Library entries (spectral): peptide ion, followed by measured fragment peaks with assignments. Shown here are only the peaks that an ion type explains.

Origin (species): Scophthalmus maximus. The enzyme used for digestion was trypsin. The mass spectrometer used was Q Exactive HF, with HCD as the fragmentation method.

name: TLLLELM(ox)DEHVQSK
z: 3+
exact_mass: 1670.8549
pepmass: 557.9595
mz: [110.071, 129.103, 130.086, 147.113, 187.144, 199.180, 215.139, 227.176, 234.146, 243.134, 328.223, 356.219, 362.203, 461.273, 551.764, 607.280, 616.284, 640.826, 672.828, 697.369, 729.369, 842.399, 989.430, 1038.516, 1102.515, 1231.563]
rel_int: [7, 8, 6, 14, 100, 21, 47, 13, 10, 9, 8, 8, 6, 7, 14, 16, 16, 7, 25, 6, 25, 9, 10, 5, 8, 6]
assignment: ["imm H", "y1-H2O", "y1-NH3", "y1", "a2", "LL-CO internal", "b2", "LL internal", "y2", "LE internal", "b3", "LLE internal", "y3", "y4", "y9++", "y10-H2O++", "y10++", "y11-CH4SO++", "y11++", "y12-CH4SO++", "y12++", "y7", "y8", "y9-CH4SO", "y9", "y10"]
Match confidence: very strong, 99%

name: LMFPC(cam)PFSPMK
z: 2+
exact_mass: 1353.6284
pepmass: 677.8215
mz: [120.081, 129.102, 147.113, 217.136, 245.132, 375.202, 482.225, 555.760, 706.358, 866.396, 963.442, 1110.516]
rel_int: [100, 23, 34, 72, 75, 19, 45, 27, 53, 24, 98, 30]
assignment: ["imm F", "y1-H2O", "y1", "a2", "b2", "y3", "y8++", "y9++", "y6", "y7", "y8", "y9"]
Match confidence: very strong, 99%

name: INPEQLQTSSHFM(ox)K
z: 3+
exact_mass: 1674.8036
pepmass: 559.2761
mz: [129.102, 130.086, 147.113, 200.139, 211.108, 228.134, 294.149, 355.162, 441.216, 468.245, 483.566, 578.275, 603.286, 665.305, 667.312, 692.845, 716.338, 724.845, 752.340, 789.386, 853.388, 964.427, 981.444, 1094.527]
rel_int: [35, 17, 34, 25, 38, 67, 14, 47, 12, 17, 55, 12, 16, 12, 13, 41, 13, 100, 21, 16, 44, 12, 19, 20]
assignment: ["y1-H2O", "y1-NH3", "y1", "a2", "b2-NH3", "b2", "y2", "PEQ internal", "y3", "PEQL internal", "y12+++", "y4", "y10-NH3++", "y5", "y11-H2O++", "y12-CH4SO++", "y12-NH3++", "y12++", "y6", "y7-CH4SO", "y7", "y8-NH3", "y8", "y9"]
Match confidence: very strong, 99%